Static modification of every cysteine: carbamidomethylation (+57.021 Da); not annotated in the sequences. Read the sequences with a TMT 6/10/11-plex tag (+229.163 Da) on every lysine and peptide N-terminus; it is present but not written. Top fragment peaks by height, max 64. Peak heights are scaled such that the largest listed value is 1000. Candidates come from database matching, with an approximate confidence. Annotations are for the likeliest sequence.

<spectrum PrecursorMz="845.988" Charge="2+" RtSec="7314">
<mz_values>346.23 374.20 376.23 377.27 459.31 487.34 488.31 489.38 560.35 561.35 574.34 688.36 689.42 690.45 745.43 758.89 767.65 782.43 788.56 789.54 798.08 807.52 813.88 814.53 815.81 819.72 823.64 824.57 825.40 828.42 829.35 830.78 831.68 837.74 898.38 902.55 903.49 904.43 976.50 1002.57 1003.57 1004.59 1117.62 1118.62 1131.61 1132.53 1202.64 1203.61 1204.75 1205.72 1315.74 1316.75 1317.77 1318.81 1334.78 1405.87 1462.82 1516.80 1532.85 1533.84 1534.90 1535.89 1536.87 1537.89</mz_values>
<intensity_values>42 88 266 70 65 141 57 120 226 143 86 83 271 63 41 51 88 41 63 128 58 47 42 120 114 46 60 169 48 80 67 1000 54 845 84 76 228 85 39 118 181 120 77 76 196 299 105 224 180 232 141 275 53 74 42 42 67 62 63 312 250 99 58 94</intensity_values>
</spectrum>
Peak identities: y1 +K at 376.23; y2 +L at 489.38; y3 +A at 560.35; y4 +E at 689.42; y5 +V at 788.56; y6 +N at 902.55; y7 +T at 1003.57; y8 +N at 1117.62; b2 +GS at 374.20; b3 +I at 487.34; b4 +S at 574.34; b5 +N at 688.36; b6 +T at 789.54; b7 +N at 903.49; b8 +V at 1002.57; b9 +E at 1131.61; b10 +A at 1202.64; b11 +L at 1315.74; a2 at 346.23; a3 at 459.31; y1+i at 377.27; b3+i at 488.31; y4+i at 690.45; b7+i at 904.43; y7+i at 1004.59
Match: GSISNTNVEALK [0.99]
Modified residues: only the fixed ones
Formula: C67[13C]8H129N17[15N]2O24
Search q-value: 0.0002
Protein: Acetyl-coenzyme A thioesterase (Acot12, Q99NB7)
Location: 350-361
Taxon: Rattus norvegicus
Observed mass: 1689.961 Da
Order not shown by the fragments: G1-S2

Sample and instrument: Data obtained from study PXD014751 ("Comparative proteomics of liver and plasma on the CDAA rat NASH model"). Source organism: Rattus norvegicus. Protease used: trypsin. Fragmentation was carried out by CID, with Orbitrap Fusion Lumos as the instrument. Fragment tolerance: 0.5 m/z.